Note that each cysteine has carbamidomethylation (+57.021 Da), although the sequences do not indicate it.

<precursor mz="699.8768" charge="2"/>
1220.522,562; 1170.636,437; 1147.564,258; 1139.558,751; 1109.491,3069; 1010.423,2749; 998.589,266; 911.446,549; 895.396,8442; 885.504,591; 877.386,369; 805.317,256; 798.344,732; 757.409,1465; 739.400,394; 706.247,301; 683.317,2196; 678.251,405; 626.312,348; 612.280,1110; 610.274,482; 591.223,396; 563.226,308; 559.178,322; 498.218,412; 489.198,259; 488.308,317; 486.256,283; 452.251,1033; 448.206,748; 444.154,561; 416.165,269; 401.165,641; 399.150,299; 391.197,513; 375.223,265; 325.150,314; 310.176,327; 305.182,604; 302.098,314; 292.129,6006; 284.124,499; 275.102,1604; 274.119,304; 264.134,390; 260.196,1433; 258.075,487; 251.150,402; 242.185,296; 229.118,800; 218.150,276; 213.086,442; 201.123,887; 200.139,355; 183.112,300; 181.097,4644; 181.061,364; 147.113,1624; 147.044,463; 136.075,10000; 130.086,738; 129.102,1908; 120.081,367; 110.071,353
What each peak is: 147.113 -> y1 +K | 260.196 -> y2 +I | 375.223 -> y3 +D | 488.308 -> y4 +I | 757.409 -> y7 +GPD | 885.504 -> y8 +K | 998.589 -> y9 +L | 1170.636 -> y11 +GD | 229.118 -> b2 +VE | 401.165 -> b4 +GD | 911.446 -> b9 | 1139.558 -> b11 +ID | 129.102 -> y1-H2O | 130.086 -> y1-NH3 | 242.185 -> y2-H2O | 739.400 -> y7-H2O | 201.123 -> a2
Likeliest peptide: VEGDLKGPDIDIK (almost certain)
Mods: none
Formula: C61H103N15O22
Calculated mass: 1397.7402 Da
Error: -0.8 ppm
Explained intensity: 19%
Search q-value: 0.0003
Neutral mass: 1397.739 Da
Probably co-isolated: YQVDPDACFSAK, 2+, precursor 700.81. Ions: 218.150 -> y2 | 292.129 -> b2 | 305.182 -> y3 | 391.197 -> b3 | 452.251 -> y4 | 612.280 -> y5 | 683.317 -> y6 | 798.344 -> y7 | 895.396 -> y8 | 1010.423 -> y9 | 1109.491 -> y10

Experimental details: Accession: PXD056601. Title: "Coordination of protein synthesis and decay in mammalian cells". Sample: Mus musculus. Peptides were generated by digestion with trypsin. The instrument in this experiment was Orbitrap Exploris 480; ions were fragmented by HCD.